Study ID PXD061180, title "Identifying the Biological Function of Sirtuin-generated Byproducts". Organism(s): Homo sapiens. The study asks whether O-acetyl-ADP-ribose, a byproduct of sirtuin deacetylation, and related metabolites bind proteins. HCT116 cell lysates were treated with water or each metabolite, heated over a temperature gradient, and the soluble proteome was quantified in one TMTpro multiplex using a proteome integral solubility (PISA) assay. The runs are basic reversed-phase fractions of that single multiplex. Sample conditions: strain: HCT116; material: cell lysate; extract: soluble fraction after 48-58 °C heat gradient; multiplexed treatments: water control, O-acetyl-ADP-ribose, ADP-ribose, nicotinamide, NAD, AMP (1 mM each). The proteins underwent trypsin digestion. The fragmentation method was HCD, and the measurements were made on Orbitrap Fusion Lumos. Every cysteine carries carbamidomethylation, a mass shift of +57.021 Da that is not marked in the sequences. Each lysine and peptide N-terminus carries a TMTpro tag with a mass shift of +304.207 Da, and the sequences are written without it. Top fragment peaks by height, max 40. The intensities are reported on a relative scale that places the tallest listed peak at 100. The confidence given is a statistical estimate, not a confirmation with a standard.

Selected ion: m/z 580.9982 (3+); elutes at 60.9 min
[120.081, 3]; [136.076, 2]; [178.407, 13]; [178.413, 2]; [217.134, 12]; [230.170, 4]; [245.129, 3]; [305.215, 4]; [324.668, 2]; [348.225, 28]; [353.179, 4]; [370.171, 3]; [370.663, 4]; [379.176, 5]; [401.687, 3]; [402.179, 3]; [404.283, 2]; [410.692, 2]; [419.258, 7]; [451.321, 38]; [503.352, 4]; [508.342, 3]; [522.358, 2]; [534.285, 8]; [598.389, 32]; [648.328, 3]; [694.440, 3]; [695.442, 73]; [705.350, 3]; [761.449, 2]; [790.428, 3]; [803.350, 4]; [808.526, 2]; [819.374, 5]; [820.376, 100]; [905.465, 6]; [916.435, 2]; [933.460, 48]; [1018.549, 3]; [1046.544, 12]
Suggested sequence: NDNGDLLPFK [99%]
Formula: C66[13C]14H127N15[15N]4O23
Precursor mass error: +1.4 ppm
Intensity explained: 84%
Cleavages seen: 9 of 9
Organism: Homo sapiens
Order taken from the database: none
Fragment assignments:
[120.081, 3] "imm(F)"; [136.076, 2] "?"; [178.407, 13] "?"; [178.413, 2] "?"; [217.134, 12] "int PF-CO"; [230.170, 4] "?"; [245.129, 3] "int PF"; [305.215, 4] "tag ion"; [324.668, 2] "?"; [348.225, 28] "y3++"; [353.179, 4] "?"; [370.171, 3] "?"; [370.663, 4] "?"; [379.176, 5] "?"; [401.687, 3] "?"; [402.179, 3] "?"; [404.283, 2] "?"; [410.692, 2] "?"; [419.258, 7] "b1"; [451.321, 38] "y1"; [503.352, 4] "?"; [508.342, 3] "?"; [522.358, 2] "?"; [534.285, 8] "b2"; [598.389, 32] "y2"; [648.328, 3] "b3"; [694.440, 3] "?"; [695.442, 73] "y3"; [705.350, 3] "b4"; [761.449, 2] "?"; [790.428, 3] "?"; [803.350, 4] "b5-NH3"; [808.526, 2] "y4"; [819.374, 5] "?"; [820.376, 100] "b5"; [905.465, 6] "a6"; [916.435, 2] "b6-NH3"; [933.460, 48] "b6"; [1018.549, 3] "a7"; [1046.544, 12] "b7"